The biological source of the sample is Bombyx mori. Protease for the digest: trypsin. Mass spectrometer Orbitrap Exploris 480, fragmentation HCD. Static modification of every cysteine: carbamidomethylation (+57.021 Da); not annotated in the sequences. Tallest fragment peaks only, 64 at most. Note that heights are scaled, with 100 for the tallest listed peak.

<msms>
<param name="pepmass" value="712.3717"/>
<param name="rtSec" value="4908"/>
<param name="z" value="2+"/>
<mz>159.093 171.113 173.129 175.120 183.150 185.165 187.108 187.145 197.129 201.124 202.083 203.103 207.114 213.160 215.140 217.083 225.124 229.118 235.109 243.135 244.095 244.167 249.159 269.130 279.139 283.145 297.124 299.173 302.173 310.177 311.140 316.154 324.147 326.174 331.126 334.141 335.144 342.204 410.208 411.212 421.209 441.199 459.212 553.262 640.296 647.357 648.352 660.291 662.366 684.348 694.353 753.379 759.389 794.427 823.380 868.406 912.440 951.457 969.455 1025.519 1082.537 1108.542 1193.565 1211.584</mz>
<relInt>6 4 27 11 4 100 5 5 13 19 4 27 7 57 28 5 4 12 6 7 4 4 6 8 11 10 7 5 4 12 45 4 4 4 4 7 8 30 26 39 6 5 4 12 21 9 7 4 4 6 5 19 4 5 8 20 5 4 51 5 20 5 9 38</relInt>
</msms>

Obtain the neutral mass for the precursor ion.
The neutral mass is 1422.729 Da, from (m/z − 1.00728) × 2.

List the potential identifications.
LVEITDLSNEYK (near certain, 99%)

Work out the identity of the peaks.
y(2) +YK 310.177 | y(4) +NE 553.262 | y(5) +S 640.296 | y(6) +L 753.379 | y(7) +D 868.406 | y(8) +T 969.455 | y(9) +I 1082.537 | y(10) +E 1211.584 | b(2) +LV 213.160 | b(3) +E 342.204 | y(3)-H2O 421.209 | y(10)-H2O 1193.565 | a(2) 185.165 | int. LS-CO 173.129 | int. IT-CO 187.145 | int. IT-H2O 197.129 | int. LS 201.124 | int. SN 202.083 | int. IT 215.140 | int. TD 217.083 | int. EI-H2O 225.124 | int. VE 229.118 | int. EI 243.135 | int. NE 244.095 | int. DLS 316.154 | int. SNE 331.126 | int. EITD 459.212

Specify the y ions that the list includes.
y2, y4, y5, y6, y7, y8, y9 and y10.